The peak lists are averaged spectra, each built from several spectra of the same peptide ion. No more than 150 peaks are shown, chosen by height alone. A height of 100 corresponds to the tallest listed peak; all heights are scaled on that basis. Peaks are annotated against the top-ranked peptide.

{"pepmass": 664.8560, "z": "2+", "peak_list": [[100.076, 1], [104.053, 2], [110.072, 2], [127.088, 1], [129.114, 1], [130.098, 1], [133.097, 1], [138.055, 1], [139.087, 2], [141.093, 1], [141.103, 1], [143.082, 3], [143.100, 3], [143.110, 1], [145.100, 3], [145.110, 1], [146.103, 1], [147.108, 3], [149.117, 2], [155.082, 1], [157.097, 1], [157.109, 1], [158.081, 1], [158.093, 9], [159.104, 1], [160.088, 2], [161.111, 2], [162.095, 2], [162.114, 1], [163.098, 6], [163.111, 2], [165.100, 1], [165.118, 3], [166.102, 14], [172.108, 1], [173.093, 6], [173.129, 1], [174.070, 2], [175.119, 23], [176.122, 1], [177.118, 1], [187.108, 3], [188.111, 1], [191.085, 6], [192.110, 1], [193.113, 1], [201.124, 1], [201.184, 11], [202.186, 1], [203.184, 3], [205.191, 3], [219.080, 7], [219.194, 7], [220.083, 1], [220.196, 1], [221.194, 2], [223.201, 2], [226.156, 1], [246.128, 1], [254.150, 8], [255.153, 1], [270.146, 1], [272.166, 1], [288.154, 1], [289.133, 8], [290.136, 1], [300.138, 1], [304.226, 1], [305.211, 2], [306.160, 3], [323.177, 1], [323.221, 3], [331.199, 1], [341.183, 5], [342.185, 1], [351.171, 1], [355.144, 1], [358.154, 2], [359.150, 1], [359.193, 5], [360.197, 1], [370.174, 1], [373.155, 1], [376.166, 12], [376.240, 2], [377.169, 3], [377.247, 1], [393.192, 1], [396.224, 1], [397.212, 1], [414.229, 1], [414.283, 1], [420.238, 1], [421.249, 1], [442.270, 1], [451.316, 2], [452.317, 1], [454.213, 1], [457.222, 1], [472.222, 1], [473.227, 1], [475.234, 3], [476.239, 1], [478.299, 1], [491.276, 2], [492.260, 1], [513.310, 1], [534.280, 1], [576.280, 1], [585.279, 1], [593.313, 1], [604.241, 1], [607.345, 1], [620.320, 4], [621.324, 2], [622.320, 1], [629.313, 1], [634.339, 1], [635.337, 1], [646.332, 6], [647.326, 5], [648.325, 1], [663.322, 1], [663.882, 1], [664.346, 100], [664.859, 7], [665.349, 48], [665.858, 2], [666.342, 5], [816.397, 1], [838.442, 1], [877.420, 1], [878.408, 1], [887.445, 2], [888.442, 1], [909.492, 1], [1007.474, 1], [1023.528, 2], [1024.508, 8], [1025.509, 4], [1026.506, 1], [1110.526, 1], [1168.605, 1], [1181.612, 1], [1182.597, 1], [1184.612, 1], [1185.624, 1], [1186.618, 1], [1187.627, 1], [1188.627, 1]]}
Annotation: 175.119 y1 +R, 604.241 y5, 816.397 y7 +LV, 887.445 y8 +A, 442.270 b1 +(itraq8)-H, 513.310 b2 +A, 157.109 y1-H2O, 158.093 y1-NH3, 370.174 y3-NH3, 414.283 a1, 664.859 p^2, 110.072 Imm-H, 129.114 Imm-R, 305.211 cleaved tag, 176.122 y1 M+1, 888.442 y8 M+1
Candidate sequences: {"(itraq8)-HALVC(cam)GPDR": "fairly confident, 90%"}
Modified residues: an iTRAQ 8-plex tag on the N-terminus and carbamidomethylation on C5; Calculated monoisotopic mass: 1327.6974 Da; Backbone bonds with an ion: 4 of 8

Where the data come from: Taxon: Escherichia coli. For these spectra the fragmentation method was HCD.